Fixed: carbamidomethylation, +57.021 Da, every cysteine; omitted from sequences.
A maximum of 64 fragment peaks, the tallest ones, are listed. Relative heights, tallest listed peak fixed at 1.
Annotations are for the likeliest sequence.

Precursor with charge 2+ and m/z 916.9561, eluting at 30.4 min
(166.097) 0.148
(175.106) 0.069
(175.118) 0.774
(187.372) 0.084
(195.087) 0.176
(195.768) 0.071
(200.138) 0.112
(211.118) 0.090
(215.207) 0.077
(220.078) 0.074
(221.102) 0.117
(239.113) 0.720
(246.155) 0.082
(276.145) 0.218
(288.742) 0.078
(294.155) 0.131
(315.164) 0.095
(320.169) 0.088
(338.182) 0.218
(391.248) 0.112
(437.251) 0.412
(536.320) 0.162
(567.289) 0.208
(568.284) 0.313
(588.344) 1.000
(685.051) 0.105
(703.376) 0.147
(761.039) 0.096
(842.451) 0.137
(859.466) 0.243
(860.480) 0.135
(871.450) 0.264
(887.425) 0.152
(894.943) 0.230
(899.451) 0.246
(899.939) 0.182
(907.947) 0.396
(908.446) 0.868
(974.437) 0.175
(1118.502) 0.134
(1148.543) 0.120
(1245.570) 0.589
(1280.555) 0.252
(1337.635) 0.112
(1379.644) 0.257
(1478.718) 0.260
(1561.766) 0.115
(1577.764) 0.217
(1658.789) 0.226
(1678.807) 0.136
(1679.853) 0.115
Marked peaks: 175.12 y1, 246.16 y2, 588.34 y5, 703.38 y6, 859.47 y7, 239.11 b2, 338.18 b3, 437.25 b4, 536.32 b5, 974.44 b8, 1245.57 b10, 1658.79 b14, 842.45 y7-NH3, 1280.56 y10-NH3, 1379.64 y11-NH3, 1478.72 y12-NH3, 1577.76 y13-NH3, 1678.81 y14-NH3, 221.10 b2-H2O, 320.17 b3-H2O, 211.12 a2, 907.95 precursor-H2O 2+, 908.45 precursor-NH3 2+
Candidates, best first:
1. HTVVVYCDRDTQLAR | confident
PTMs: only the fixed ones; Elemental formula: C77H125N25O25S; Theoretical neutral mass: 1831.8999 Da; Mass error: -1.2 ppm; Intensity explained: 66%; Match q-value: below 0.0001; Residues whose order the peaks leave open: H1-T2, Y6-D8, T11-L13

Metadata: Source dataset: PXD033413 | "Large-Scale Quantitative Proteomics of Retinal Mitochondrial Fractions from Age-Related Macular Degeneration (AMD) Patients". Sample species: Homo sapiens. Sample conditions: material: retinal pigment epithelium, organelle-enriched fraction; clinical group: early AMD (Minnesota Grading System stage 2). The proteins were cleaved with trypsin. Mass spectrometer: Orbitrap Fusion Lumos.